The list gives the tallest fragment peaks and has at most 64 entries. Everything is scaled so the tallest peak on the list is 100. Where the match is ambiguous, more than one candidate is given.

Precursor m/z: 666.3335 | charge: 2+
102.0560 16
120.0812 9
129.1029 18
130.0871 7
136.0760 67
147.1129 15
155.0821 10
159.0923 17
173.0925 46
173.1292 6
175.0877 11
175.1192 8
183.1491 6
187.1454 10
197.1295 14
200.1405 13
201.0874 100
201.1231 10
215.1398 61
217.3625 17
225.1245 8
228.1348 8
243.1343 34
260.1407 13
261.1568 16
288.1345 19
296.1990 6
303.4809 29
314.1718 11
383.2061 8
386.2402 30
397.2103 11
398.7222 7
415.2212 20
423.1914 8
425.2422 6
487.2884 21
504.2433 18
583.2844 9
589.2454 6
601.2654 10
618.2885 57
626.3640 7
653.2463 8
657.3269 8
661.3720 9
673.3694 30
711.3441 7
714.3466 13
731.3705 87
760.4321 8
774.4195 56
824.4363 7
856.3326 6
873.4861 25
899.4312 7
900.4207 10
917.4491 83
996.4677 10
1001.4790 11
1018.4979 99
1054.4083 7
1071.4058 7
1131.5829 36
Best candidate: AEITWLNNENK (confidence 0.99)
Mods: none | Formula: C58H90N16O20 | Monoisotopic mass: 1330.6517 Da | Error: +0.5 ppm | Backbone bonds with an ion: 8 of 10 | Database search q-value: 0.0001 | From protein: Neural/ectodermal development factor IMP-L2 (ImpL2, Q09024) | Protein positions: 203-213 | Order not shown by the fragments: A1-E2, N8-E9
Labelled peaks:
y1	147.1129
y2	261.1568
y4	504.2433
y5	618.2885
y6	731.3705
y7	917.4491
y8	1018.4979
y9	1131.5829
b2	201.0874
b3	314.1718
b4	415.2212
y1-H2O	129.1029
y1-NH3	130.0871
y5-NH3	601.2654
y6-NH3	714.3466
y7-H2O	899.4312
y7-NH3	900.4207
y8-NH3	1001.4790
b4-H2O	397.2103
b5-H2O	583.2844
a2	173.0925
precursor-H2O^2+	657.3269
int. IT-CO	187.1454
int. IT-H2O	197.1295
int. LN-CO	200.1405
int. IT	215.1398
int. EI-H2O	225.1245
int. LN	228.1348
int. EI	243.1343
int. TW-CO	260.1407
int. TW	288.1345
imm(E)	102.0560
imm(W)	159.0923

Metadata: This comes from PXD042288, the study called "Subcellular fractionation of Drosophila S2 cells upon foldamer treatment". Sampled organism(s): Drosophila melanogaster. Cells were separated with a subcellular protein fractionation kit with an adapted MNase step, then digested by iST with SP3. Peptides were run on nanoLC C18 with a 50-min gradient and DDA on a Q Exactive HF or Orbitrap Exploris 480. Digested with trypsin. The mass spectrometer used was Q Exactive HF, with HCD as the fragmentation method.